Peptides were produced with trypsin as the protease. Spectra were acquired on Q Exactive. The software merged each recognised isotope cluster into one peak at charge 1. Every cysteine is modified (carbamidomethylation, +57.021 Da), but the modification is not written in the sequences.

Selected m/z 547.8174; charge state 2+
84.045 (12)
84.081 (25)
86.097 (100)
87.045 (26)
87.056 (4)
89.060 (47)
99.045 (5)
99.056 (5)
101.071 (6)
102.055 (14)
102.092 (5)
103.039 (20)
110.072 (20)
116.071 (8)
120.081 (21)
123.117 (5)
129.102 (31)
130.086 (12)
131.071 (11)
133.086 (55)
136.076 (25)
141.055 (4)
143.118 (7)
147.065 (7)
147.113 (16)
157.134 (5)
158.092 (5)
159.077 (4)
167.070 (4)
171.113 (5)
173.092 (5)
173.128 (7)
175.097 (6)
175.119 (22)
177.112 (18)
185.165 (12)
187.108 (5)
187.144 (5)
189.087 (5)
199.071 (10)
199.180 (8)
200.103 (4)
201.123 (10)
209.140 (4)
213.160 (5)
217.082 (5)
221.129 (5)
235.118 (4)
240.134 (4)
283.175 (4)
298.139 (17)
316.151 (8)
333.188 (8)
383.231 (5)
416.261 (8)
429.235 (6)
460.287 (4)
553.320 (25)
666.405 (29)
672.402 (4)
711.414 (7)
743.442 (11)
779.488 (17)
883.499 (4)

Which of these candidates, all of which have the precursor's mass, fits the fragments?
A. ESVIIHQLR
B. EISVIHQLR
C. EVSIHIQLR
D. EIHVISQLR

Candidate A, ESVIIHQLR. b and y ions with a match: 8 for A, 5 for B, 6 for C and 3 for D.

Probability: 99%
Ions assigned: [(86.097, "L/I immonium"), (666.405, "y5"), (553.320, "y4"), (175.119, "y1"), (110.072, "H immonium"), (779.488, "y6"), (298.139, "b3-H2O"), (102.055, "a1"), (84.045, "E-H2O immonium"), (199.071, "b2-H2O"), (316.151, "b3"), (416.261, "y3"), (429.235, "b4"), (101.071, "Q immonium"), (189.087, "a2"), (217.082, "b2"), (158.092, "y1-NH3")]